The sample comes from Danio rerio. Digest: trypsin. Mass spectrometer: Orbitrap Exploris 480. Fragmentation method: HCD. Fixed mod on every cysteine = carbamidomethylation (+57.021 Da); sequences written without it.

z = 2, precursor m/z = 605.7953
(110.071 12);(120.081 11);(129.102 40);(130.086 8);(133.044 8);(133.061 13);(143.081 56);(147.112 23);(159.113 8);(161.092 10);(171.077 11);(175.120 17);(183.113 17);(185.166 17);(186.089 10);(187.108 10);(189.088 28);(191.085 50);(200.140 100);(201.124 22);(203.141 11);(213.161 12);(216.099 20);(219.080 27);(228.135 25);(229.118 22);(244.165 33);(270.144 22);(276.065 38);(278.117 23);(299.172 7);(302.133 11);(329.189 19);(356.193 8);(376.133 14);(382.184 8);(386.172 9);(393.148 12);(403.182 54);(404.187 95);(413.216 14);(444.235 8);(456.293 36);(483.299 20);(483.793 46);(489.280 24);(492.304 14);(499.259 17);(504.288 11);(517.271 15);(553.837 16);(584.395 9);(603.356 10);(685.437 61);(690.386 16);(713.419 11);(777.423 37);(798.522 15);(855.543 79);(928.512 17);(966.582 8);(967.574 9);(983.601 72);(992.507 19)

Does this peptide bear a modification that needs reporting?
Yes (oxidation on M8).

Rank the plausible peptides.
SMSQSSVM[Oxidation]LPK [secure]

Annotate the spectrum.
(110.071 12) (none);(120.081 11) (none);(129.102 40) (y1-H2O);(130.086 8) (y1-NH3);(133.044 8) (none);(133.061 13) (none);(143.081 56) (none);(147.112 23) (y1);(159.113 8) (none);(161.092 10) (none);(171.077 11) (none);(175.120 17) (none);(183.113 17) (none);(185.166 17) (none);(186.089 10) (none);(187.108 10) (none);(189.088 28) (none);(191.085 50) (a2);(200.140 100) (none);(201.124 22) (none);(203.141 11) (none);(213.161 12) (none);(216.099 20) (none);(219.080 27) (b2);(228.135 25) (none);(229.118 22) (none);(244.165 33) (y2);(270.144 22) (none);(276.065 38) (none);(278.117 23) (a3);(299.172 7) (none);(302.133 11) (none);(329.189 19) (none);(356.193 8) (none);(376.133 14) (none);(382.184 8) (none);(386.172 9) (none);(393.148 12) (none);(403.182 54) (none);(404.187 95) (none);(413.216 14) (none);(444.235 8) (y8-H2O++);(456.293 36) (none);(483.299 20) (none);(483.793 46) (none);(489.280 24) (none);(492.304 14) (none);(499.259 17) (none);(504.288 11) (y4);(517.271 15) (none);(553.837 16) (none);(584.395 9) (none);(603.356 10) (y5);(685.437 61) (none);(690.386 16) (y6);(713.419 11) (y7-CH4SO);(777.423 37) (y7);(798.522 15) (none);(855.543 79) (none);(928.512 17) (y9-CH4SO);(966.582 8) (none);(967.574 9) (none);(983.601 72) (none);(992.507 19) (y9)

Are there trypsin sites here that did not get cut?
Zero.

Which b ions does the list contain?
b2.

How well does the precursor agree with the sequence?
That is an error of +2.2 ppm, since the calculated m/z is 605.7939.